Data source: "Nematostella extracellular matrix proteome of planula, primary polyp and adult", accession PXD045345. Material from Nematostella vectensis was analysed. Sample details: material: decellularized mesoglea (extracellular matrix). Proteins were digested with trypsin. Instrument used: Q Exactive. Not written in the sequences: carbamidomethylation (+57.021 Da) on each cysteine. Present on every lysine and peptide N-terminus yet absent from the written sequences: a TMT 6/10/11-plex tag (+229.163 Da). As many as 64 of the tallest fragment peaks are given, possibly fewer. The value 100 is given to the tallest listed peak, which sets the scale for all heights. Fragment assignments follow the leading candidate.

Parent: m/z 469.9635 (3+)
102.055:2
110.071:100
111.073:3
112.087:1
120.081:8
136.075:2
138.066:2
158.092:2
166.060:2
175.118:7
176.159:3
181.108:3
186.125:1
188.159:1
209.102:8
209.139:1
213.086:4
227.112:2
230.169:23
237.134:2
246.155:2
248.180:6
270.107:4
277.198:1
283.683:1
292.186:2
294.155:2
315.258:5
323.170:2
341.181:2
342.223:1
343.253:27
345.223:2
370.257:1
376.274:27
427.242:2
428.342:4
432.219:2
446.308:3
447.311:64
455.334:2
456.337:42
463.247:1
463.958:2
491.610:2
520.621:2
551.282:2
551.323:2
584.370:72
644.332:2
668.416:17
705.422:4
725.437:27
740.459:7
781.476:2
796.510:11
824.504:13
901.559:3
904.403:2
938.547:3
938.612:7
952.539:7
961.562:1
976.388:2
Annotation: 376.27 -> y1 | 447.31 -> y2 | 584.37 -> y3 | 342.22 -> y4^2 | 740.46 -> y5 | 952.54 -> y7 | 343.25 -> b1 | 456.34 -> b2 | 668.42 -> b4 | 725.44 -> b5 | 824.50 -> b6 | 961.56 -> b7 | 315.26 -> a1 | 428.34 -> a2 | 796.51 -> a6 | 463.96 -> p-H2O^3 | 181.11 -> internal HA-CO | 209.10 -> internal HA | 209.14 -> internal VH-CO | 213.09 -> internal PD | 237.13 -> internal VH | 270.11 -> internal PDG | 294.16 -> internal GVH | 110.07 -> immonium H | 230.17 -> intact tag | 111.07 -> immonium H iso1
Assignment: LIPDGVHAK (99%)
Mods: only the fixed ones
Explained intensity: 84%
Backbone bonds with an ion: 7 of 8
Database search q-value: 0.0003
Organism: Nematostella vectensis
Measured neutral mass: 1406.869 Da
Order not fixed by the main ion series: P3-D4